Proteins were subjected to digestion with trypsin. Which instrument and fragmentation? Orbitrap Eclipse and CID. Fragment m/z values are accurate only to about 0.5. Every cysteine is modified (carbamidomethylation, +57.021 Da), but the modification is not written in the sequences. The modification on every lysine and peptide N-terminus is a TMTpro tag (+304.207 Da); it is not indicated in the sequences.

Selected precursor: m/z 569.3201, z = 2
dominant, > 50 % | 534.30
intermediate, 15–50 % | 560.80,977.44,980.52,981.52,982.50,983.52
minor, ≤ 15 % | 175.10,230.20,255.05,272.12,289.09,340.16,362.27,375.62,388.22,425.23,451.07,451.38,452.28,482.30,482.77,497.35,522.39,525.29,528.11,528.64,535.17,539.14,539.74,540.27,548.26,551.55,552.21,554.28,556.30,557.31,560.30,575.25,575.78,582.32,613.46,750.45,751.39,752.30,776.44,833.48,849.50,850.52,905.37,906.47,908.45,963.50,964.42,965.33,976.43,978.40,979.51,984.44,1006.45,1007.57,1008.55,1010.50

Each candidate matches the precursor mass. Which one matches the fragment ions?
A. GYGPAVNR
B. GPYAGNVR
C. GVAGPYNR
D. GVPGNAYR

A
The matched b and y ions number 13 for A, 7 for B, 8 for C and 5 for D.

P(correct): 0.99
Explained peaks:
b7 963.50
b5 750.45
b6 849.50
prec-H2O^2 560.30
b3 582.32
b2 525.29
y6 613.46
y7 776.44
b1 362.27
y2-NH3 272.12
y1 175.10
y4^2 230.20
b7+i 964.42
b6+i 850.52
b5+i 751.39